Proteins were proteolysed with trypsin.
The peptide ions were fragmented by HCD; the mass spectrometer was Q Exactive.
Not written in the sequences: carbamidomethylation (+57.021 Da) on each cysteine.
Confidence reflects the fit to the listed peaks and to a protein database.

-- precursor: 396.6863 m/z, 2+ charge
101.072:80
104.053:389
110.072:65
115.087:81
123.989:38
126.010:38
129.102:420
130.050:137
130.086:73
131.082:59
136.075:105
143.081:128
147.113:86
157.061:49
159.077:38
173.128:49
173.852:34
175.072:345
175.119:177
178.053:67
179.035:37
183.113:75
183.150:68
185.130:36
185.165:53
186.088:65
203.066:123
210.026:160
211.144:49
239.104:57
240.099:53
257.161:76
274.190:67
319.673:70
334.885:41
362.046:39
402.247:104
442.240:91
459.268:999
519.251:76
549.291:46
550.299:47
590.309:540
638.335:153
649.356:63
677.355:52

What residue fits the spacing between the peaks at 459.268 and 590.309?
Observed 131.041, residue mass 131.040, matched to methionine (M).

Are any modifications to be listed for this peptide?
No, none.

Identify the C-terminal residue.
Residue: arginine (R).

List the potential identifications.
{"DSMGQVR": "99%"}

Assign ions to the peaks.
459.268 y4, 590.309 y5, 104.053 imm(M), 175.072 a2, 175.119 y1, 203.066 b2, 402.247 y3, 442.240 y4-NH3, 101.072 imm(Q), 257.161 y2-NH3, 274.190 y2, 186.088 int GQ

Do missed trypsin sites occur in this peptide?
There are none.

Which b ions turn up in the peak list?
b2.

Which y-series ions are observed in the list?
y1, y2, y3, y4 and y5.

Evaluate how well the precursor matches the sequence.
Computed m/z 396.6871, giving -1.9 ppm error.